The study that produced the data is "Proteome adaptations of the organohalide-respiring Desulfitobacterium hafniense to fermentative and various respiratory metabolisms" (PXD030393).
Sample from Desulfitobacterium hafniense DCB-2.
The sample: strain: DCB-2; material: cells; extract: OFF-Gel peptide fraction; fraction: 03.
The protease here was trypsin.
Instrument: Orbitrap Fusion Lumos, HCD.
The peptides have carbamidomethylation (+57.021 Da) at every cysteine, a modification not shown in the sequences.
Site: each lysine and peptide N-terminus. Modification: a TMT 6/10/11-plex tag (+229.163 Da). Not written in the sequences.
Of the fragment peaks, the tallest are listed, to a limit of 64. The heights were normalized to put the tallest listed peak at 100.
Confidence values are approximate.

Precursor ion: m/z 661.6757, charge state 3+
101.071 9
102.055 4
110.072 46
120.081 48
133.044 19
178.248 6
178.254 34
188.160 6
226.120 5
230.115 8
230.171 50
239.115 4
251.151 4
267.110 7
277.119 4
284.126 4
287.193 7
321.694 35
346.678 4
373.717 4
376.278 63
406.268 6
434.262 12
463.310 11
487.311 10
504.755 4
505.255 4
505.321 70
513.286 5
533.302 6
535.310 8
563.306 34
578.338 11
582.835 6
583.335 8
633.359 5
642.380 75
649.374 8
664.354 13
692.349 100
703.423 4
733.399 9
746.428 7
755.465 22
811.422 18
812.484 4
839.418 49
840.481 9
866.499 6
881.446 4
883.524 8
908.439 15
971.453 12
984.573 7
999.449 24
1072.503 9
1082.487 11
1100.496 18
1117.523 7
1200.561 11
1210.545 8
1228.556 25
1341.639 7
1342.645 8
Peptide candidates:
- GFEEFCTQIHEK [0.99]
PTMs: only the fixed ones
Formula: C83[13C]8H137N19[15N]2O26S
Theoretical neutral mass: 1981.9973 Da
Precursor mass error: +4.0 ppm
Intensity explained: 82%
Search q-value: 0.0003
Taxon: Desulfitobacterium hafniense
Neutral mass: 1982.005 Da
What each peak is: imm(Q) = 101.071 | imm(E) = 102.055 | imm(H) = 110.072 | imm(F) = 120.081 | imm(C(cam)) = 133.044 | internal TQ = 230.115 | whole tag = 230.171 | internal HE-CO = 239.115 | internal IH = 251.151 | internal HE = 267.110 | internal FE = 277.119 | b1 = 287.193 | y3^2 = 321.694 | y1 = 376.278 | a2 = 406.268 | b2 = 434.262 | y2-H2O = 487.311 | y2 = 505.321 | a3 = 535.310 | b3 = 563.306 | y3 = 642.380 | a4 = 664.354 | b4 = 692.349 | y4 = 755.465 | a5 = 811.422 | b5 = 839.418 | y5-NH3 = 866.499 | y5 = 883.524 | a6 = 971.453 | y6 = 984.573 | b6 = 999.449 | a7 = 1072.503 | b7-H2O = 1082.487 | b7 = 1100.496 | a8 = 1200.561 | b8-H2O = 1210.545 | b8 = 1228.556 | b9 = 1341.639 | b9 iso1 = 1342.645